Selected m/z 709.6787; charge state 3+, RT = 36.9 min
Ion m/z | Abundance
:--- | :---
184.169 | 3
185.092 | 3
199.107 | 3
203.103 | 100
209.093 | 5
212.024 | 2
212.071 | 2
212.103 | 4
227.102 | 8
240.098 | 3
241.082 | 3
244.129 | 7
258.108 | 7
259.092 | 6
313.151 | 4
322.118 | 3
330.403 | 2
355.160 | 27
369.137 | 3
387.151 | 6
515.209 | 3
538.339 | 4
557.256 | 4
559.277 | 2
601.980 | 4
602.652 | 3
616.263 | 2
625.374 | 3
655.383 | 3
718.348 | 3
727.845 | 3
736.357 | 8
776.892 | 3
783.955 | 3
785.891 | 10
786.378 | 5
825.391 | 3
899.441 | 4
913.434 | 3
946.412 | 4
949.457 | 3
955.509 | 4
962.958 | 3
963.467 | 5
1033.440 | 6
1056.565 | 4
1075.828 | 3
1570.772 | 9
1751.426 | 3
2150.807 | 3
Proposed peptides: {"GAEEQTSKDSPNKVVPEQPS": 0.90}
Modifications: none
Chemical formula: C88H143N25O36
Calculated monoisotopic mass: 2126.0128 Da
Precursor error: +0.7 ppm
Backbone bonds with an ion: 9 of 19
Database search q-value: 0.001
From protein: Trans-Golgi network integral membrane protein 2 (TGOLN2, O43493)
Residues: 239-258
Precursor neutral mass: 2126.014 Da
Ions assigned: y2-18 at 185.092, int. PE-28 at 199.107, y2 at 203.103, int. PE-18 at 209.093, int. PN at 212.103, int. PE at 227.102, b3-18 at 240.098, int. EE-18 at 241.082, int. KD at 244.129, b3 at 258.108, int. EE at 259.092, y3-18 at 313.151, int. PEQ at 355.160, b4-18 at 369.137, b4 at 387.151, b5 at 515.209, y5 at 557.256, b6 at 616.263, b14-17^2+ at 727.845, b14^2+ at 736.357, b15^2+ at 785.891, b9 at 946.412, b18^2+ at 962.958, b18^2+ 13C at 963.467, b10 at 1033.440, b15 at 1570.772

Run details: The sample was sourced from Homo sapiens. The sample: material: EBV-transformed B cell line, HLA-DQ peptidome. A protease was not used on the sample before the peptides were measured. Run on Q Exactive, fragmented with HCD.